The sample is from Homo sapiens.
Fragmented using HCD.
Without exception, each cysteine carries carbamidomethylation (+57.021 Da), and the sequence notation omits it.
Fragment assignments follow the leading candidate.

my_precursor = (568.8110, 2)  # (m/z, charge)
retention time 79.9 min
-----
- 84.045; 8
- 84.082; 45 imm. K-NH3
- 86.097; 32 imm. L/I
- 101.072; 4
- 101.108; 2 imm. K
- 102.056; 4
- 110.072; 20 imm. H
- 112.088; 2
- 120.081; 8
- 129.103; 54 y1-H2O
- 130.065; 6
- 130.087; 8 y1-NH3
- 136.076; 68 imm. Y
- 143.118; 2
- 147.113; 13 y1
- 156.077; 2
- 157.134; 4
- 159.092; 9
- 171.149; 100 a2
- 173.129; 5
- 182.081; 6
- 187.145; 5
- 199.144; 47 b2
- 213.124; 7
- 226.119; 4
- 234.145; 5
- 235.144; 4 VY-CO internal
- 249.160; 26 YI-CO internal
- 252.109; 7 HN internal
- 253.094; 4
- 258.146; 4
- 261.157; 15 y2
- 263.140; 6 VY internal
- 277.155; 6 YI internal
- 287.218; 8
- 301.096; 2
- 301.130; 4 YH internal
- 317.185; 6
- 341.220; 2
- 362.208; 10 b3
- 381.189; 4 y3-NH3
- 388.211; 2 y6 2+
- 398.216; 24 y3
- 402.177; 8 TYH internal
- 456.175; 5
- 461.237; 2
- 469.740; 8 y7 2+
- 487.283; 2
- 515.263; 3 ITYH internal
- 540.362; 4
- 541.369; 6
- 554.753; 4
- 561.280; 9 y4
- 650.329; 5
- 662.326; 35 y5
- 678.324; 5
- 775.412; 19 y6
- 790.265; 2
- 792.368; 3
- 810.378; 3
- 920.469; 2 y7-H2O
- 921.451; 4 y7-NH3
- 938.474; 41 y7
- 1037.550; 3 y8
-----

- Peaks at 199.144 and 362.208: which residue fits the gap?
  It works out to 163.064, which fits tyrosine (Y) (residue mass 163.063).

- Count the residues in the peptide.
  Number of residues: 9.

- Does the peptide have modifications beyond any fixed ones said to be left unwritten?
  Nope.

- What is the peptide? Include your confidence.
  VVYITYHNK, 99%

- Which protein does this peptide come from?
  Keratinocyte-associated transmembrane protein 2 (KCT2, Q8NC54), residues 212 to 220.

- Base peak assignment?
  m/z 171.149, ion a2, the first 2 residues (VV), charge 1+, minus CO.